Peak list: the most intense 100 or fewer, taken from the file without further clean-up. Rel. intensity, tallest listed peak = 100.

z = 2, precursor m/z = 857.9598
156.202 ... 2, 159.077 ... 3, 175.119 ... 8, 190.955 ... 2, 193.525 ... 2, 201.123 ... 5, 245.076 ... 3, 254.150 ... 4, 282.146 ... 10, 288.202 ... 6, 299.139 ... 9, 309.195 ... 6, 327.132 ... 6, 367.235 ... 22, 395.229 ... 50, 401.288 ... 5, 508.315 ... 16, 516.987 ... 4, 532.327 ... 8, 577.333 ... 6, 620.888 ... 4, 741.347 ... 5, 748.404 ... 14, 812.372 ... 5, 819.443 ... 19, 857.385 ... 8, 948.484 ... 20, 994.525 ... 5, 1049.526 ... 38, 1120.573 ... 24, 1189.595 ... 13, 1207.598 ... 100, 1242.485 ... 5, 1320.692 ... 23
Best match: [Gln->pyro-Glu]-QAVLLSATEASEMILR 99%
Modified residues: cyclisation to pyroglutamate on the N-terminus
Calculated monoisotopic mass: 1713.8971 Da
Bond coverage: 12 of 15
Source protein: T-complex protein 1 subunit beta (CCT2, Q940P8)
Organism: Arabidopsis thaliana
Observed mass: 1713.905 Da
Order not shown by the fragments: Q1-V3, S11-E12
What each peak is: 175.119: y1; 288.202: y2; 401.288: y3; 532.327: y4; 748.404: y6; 819.443: y7; 948.484: y8; 1049.526: y9; 1120.573: y10; 1207.598: y11; 1320.692: y12; 282.146: b3; 395.229: b4; 508.315: b5; 1189.595: y11-H2O; 577.333: b6-H2O; 254.150: a3; 367.235: a4; 159.077: SA internal; 201.123: LS internal

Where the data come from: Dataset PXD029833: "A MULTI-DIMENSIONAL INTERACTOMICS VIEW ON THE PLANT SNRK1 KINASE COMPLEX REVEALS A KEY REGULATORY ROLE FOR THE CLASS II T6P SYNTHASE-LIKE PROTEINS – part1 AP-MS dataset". Taxonomy: Arabidopsis thaliana. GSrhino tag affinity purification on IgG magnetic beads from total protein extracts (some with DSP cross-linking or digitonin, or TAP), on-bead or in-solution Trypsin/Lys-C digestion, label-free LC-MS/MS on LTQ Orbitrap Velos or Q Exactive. Digestion: trypsin.